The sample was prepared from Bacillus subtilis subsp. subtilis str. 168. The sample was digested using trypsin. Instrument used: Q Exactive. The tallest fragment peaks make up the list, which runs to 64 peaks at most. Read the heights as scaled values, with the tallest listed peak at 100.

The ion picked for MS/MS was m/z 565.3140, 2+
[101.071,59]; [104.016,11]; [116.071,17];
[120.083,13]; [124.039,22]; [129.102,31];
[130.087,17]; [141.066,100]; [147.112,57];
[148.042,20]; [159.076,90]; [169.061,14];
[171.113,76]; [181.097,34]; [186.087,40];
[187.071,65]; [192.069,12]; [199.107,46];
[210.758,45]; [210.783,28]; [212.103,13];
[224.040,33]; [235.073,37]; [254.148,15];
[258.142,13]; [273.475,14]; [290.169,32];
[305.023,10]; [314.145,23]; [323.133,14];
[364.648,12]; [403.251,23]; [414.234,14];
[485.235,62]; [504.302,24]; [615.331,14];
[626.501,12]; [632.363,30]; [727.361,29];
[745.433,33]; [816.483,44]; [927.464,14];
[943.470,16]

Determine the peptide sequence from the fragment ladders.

The precursor is at m/z 565.3140, its charge is 2+, and its neutral mass is 1128.613 Da.

y ions: C-terminus first, starting mass water plus a proton (19.018):
y1 147.112: +128.094 = K
y2 290.169: +143.057 = E(+14.02)
y3 403.251: +113.082 = L/I
y4 504.302: +101.051 = T
y5 632.363: +128.061 = Q
y6 745.433: +113.070 = L/I
y7 816.483: +71.050 = A
Gap from the last y ion to MH+: 313.14 = a gap of unknown composition

b series read N-terminus first; origin at a proton (1.007):
b2 186.087: +185.080 = a gap, perhaps A + N, or G + Q
b3 314.145: +128.058 = Q
b(n) 727.361: +413.216 = a gap of unknown composition
The whole peptide (MH+ - H2O) lies 384.25 above the last b ion, matching a gap of unknown composition

These singly charged ions give only part of the sequence: <185.080>QALQTLE[Methyl]K. L = Leu or Ile.

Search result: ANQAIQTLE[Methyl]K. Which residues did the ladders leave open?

The gap of 185.080 is AN, calculated 185.080.
The whole peptide comes to 1128.614 Da, against 1128.613 measured.

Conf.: strong, 90%
Fragment assignments: 101.071 = Q immonium, 129.102 = y1-H2O, 130.087 = y1-NH3, 147.112 = y1, 169.061 = b2-NH3, 186.087 = b2, 290.169 = y2, 314.145 = b3, 403.251 = y3, 414.234 = AIQT internal, 504.302 = y4, 615.331 = y5-NH3, 632.363 = y5, 727.361 = b7, 745.433 = y6, 816.483 = y7